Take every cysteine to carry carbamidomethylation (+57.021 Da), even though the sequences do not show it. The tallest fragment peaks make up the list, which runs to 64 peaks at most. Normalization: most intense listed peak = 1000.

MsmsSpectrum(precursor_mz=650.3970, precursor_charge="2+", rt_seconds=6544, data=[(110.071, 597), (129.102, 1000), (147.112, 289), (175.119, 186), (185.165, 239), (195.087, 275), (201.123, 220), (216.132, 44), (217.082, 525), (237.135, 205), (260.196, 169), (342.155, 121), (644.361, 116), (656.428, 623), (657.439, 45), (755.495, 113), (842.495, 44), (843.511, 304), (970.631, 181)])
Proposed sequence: SELSKVPVTVLK [0.99]
Chemical formula: C59H106N14O18; Share of listed intensity explained: 57%; Backbone bonds with an ion: 6 of 11; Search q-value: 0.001; Protein: ATP-dependent DNA helicase RecG (recG, Q88C73); Location: 2-13; Observed mass: 1298.779 Da; Residues whose order the peaks leave open: S1-E2, S4-K5, P7-V10
Labelled peaks:
129.102 → y1-H2O
656.428 → y6
217.082 → b2
147.112 → y1
970.631 → y9
260.196 → y2
644.361 → b6
755.495 → y7

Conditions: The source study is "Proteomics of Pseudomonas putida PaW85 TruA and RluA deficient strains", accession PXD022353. Source species: Pseudomonas putida KT2440. The sample: strain: PaW85 (KT2440 isogenic); material: whole cells; genotype: wild type; medium: M9 glucose + casamino acids; time: mid-log phase. enzyme=trypsin. Measurements were performed with LTQ Orbitrap XL as the instrument.